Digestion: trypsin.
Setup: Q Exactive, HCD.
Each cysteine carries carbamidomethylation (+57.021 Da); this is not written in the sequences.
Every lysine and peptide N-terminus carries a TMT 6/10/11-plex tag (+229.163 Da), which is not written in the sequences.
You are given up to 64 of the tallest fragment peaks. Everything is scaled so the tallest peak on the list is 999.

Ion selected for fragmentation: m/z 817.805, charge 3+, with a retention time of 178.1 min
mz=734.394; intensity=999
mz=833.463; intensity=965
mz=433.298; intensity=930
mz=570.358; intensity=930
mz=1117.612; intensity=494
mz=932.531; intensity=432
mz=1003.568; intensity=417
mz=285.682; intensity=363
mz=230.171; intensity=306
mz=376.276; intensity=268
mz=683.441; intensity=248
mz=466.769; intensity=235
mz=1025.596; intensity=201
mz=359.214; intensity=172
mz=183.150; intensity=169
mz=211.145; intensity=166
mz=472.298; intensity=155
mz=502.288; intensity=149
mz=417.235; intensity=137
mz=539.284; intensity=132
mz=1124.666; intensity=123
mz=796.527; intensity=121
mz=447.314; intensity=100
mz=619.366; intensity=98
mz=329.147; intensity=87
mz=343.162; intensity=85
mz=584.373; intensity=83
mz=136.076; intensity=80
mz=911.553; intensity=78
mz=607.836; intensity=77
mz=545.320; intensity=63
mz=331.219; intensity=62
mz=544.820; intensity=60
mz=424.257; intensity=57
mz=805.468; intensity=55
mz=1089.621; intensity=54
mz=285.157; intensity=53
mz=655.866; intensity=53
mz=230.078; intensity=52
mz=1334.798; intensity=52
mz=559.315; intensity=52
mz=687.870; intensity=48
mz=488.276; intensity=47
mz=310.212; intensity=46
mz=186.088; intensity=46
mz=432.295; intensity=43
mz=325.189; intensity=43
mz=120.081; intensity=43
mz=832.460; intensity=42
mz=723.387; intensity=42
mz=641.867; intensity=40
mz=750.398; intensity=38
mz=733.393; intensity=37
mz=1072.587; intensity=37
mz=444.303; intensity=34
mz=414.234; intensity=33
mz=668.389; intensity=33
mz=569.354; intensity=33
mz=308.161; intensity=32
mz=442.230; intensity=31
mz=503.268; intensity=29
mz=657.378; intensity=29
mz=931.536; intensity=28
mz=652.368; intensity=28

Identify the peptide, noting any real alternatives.
ELFDVVANPLVNDLIHGK, very strong

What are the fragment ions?
imm. F at 120.081; internal PL-CO at 183.150; internal AN at 186.088; internal PL at 211.145; internal ND at 230.078; tag ion at 230.171; internal VAN at 285.157; y3²⁺ at 285.682; internal PLV at 310.212; internal NPL at 325.189; internal VND at 329.147; a1 at 331.219; internal NDL at 343.162; b1 at 359.214; y1 at 376.276; internal NPLV at 424.257; y2 at 433.298; internal LVND at 442.230; a2 at 444.303; b2 at 472.298; internal PLVND at 539.284; y3 at 570.358; b3 at 619.366; internal PLVNDL at 652.368; y4 at 683.441; b4 at 734.394; y5 at 796.527; a5 at 805.468; b5 at 833.463; y6 at 911.553; b6 at 932.531; b7 at 1003.568; y7 at 1025.596; a8 at 1089.621; b8 at 1117.612; y8 at 1124.666; y10 at 1334.798

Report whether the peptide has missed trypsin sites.
Missed sites: 0.